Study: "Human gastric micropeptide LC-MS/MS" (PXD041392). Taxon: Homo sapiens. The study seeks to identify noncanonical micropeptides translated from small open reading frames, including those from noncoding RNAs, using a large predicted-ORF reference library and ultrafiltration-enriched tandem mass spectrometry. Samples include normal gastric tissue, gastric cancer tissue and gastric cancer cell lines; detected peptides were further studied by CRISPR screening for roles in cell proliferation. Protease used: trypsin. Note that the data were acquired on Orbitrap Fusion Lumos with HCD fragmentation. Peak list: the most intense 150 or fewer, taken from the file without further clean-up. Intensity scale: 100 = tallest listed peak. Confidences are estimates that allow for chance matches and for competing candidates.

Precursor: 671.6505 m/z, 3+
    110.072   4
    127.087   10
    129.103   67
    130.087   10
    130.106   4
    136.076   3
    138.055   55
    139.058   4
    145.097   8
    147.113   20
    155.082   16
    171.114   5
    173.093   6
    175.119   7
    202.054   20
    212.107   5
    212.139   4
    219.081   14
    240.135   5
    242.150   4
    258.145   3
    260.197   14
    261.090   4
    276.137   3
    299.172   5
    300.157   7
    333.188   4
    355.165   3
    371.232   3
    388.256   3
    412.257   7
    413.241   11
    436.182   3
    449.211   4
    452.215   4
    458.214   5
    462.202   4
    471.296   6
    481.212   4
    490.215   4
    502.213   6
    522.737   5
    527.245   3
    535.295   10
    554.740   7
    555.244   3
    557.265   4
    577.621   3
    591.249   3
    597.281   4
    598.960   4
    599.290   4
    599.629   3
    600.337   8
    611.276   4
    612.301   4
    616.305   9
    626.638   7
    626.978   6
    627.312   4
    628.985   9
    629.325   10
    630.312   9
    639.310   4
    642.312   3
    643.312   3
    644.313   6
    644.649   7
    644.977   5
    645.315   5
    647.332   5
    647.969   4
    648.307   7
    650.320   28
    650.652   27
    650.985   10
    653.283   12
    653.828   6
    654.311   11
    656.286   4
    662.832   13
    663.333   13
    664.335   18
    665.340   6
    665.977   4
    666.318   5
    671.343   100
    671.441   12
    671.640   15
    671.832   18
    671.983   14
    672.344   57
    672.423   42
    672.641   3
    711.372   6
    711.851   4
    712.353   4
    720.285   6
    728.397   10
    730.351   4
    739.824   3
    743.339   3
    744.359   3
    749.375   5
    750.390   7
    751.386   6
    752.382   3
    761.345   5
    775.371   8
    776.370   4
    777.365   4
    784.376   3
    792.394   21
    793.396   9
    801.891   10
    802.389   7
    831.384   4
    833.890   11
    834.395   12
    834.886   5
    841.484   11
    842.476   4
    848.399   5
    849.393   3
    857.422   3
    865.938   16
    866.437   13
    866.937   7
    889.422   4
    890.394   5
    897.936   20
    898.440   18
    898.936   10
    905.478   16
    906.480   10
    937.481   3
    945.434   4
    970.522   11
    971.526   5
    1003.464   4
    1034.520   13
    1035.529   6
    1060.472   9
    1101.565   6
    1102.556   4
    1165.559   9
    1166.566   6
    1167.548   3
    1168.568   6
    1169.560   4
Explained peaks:
y(1) +K 147.113
y(2) +L 260.197
y(3) +Q 388.256
y(4) +M[Oxidation] 535.295
y(5) +E 664.335
y(6) +Q 792.394
y(7) +L 905.478
y(8) +E 1034.520
y(9) +M 1165.559
y(10)^2 +K 647.332
y(11)^2 +E 711.851
y(13)^2 +DE 833.890
y(14)^2 +K 897.936
y(14)^3 598.960
y(15)^3 +M[Oxidation] 647.969
b(2) +AM[Oxidation] 219.081
b(4) +KD 462.202
b(5) +E 591.249
b(6) +E 720.285
b(8)^2 +KM 490.215
b(9)^2 +E 554.740
b(10)^2 +L 611.276
b(12)^2 +QE 739.824
y(1)-H2O 129.103
y(1)-NH3 130.087
y(3)-NH3 371.232
y(4)-CH4SO 471.296
y(5)-CH4SO 600.337
y(6)-CH4SO 728.397
y(6)-NH3 775.371
y(7)-CH4SO 841.484
y(8)-CH4SO 970.522
y(9)-CH4SO 1101.565
y(13)-CH4SO^2 801.891
y(14)-CH4SO^2 865.938
y(14)-NH3^2 889.422
b(2)-CH4SO 155.082
b(5)-CH4SO 527.245
b(6)-CH4SO 656.286
b(8)-H2O^2 481.212
prec-CH4SO^3 650.320
prec-NH3^3 665.977
KDEE internal 502.213
y(1)-H2O iso1 130.106
b(9)^2 iso1 555.244
y(14)^3 iso1 599.290
y(14)^3 iso2 599.629
y(15)^3 iso1 648.307
prec-CH4SO^3 iso1 650.652
prec-CH4SO^3 iso2 650.985
y(5) iso1 665.340
prec-NH3^3 iso1 666.318
y(11)^2 iso1 712.353
y(6)-NH3 iso1 776.370
y(6) iso1 793.396
y(13)-CH4SO^2 iso1 802.389
y(13)^2 iso1 834.395
y(14)-CH4SO^2 iso1 866.437
y(14)-CH4SO^2 iso2 866.937
y(14)^2 iso1 898.440
y(14)^2 iso2 898.936
y(7) iso1 906.480
y(8)-CH4SO iso1 971.526
y(8) iso1 1035.529
y(9) iso1 1166.566
Best candidate: AM[Oxidation]KDEEKMELQEM[Oxidation]QLK [tentative, 50%]; or AM[Oxidation]KDEEKMEIQEM[Oxidation]QLK [tentative, 50%]
The I/L forms fit the peaks equally well.
Observed mass: 2011.930 Da